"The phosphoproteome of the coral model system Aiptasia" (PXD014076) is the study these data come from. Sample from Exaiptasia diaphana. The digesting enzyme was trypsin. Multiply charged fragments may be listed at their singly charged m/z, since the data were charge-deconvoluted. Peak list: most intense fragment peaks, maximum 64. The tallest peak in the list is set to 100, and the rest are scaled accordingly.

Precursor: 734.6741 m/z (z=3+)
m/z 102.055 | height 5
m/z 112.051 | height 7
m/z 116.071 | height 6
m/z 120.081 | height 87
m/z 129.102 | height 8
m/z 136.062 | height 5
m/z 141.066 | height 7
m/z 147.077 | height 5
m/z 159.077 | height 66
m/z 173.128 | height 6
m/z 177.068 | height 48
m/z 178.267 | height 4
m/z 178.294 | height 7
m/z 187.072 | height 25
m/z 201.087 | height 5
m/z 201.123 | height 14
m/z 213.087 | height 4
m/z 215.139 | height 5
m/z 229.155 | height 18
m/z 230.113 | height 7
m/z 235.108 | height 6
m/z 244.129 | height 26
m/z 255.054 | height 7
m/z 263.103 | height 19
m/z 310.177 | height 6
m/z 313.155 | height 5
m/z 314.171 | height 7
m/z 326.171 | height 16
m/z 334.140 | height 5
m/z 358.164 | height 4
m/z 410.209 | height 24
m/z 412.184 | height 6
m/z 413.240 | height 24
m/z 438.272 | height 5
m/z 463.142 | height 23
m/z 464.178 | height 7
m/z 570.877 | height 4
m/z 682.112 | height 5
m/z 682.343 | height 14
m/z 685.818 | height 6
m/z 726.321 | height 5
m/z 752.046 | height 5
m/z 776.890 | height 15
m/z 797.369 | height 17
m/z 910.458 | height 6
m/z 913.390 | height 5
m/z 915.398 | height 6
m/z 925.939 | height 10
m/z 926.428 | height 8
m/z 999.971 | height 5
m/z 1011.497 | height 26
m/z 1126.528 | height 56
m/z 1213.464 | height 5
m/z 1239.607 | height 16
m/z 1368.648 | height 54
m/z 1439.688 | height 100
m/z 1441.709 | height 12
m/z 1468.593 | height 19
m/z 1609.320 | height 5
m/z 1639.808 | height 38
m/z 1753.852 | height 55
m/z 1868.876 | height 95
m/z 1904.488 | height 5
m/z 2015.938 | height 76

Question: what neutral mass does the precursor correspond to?
It is 2201.000 Da, since (m/z − 1.00728) × 3 gives that value.

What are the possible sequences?
1. DAFDNSIAELDTLDEDKYK 0.99

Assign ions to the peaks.
102.055: immonium E
120.081: immonium F
129.102: y1-H2O
147.077: y2-NH3^2+
159.077: a2
173.128: internal SI-CO
187.072: b2
201.087: internal AE
201.123: internal SI
215.139: internal TL
235.108: internal FD-CO
244.129: internal DK
263.103: internal FD
310.177: y2
314.171: internal IAE
334.140: b3
358.164: internal ELD
438.272: y3
464.178: internal FDNS
682.343: y5
776.890: y13^2+
797.369: y6
910.458: y7
925.939: y16-H2O^2+
926.428: y16-NH3^2+
999.971: y17-NH3^2+
1011.497: y8
1126.528: y9
1239.607: y10
1368.648: y11
1439.688: y12
1639.808: y14
1753.852: y15
1868.876: y16
2015.938: y17

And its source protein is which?
14-3-3 domain-containing protein (A0A913XGI1), residues 197 to 215.

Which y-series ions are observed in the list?
y2, y3, y5, y6, y7, y8, y9, y10, y11, y12, y13, y14, y15, y16 and y17.